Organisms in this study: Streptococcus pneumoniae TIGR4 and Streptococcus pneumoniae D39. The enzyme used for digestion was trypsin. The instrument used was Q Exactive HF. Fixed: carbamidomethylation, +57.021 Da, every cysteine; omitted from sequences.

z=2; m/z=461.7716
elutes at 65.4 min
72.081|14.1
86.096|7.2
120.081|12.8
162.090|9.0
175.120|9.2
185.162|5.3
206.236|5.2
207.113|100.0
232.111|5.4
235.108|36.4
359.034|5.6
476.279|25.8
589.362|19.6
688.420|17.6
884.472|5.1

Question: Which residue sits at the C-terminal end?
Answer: Arginine, symbol R.

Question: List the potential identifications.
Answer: {"SFVLTSLR": "confident, 99%"}

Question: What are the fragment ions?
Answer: 72.081 imm V, 86.096 imm L/I, 120.081 imm F, 175.120 y1, 207.113 a2, 235.108 b2, 476.279 y4, 589.362 y5

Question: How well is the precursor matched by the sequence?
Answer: theoretical_mz=461.7715; error=+0.3 ppm.

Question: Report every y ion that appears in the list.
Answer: y1, y4 and y5.

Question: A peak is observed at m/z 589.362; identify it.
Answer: The m/z 589.362 peak is y5, meaning the last 5 residues (LTSLR), charge 1+.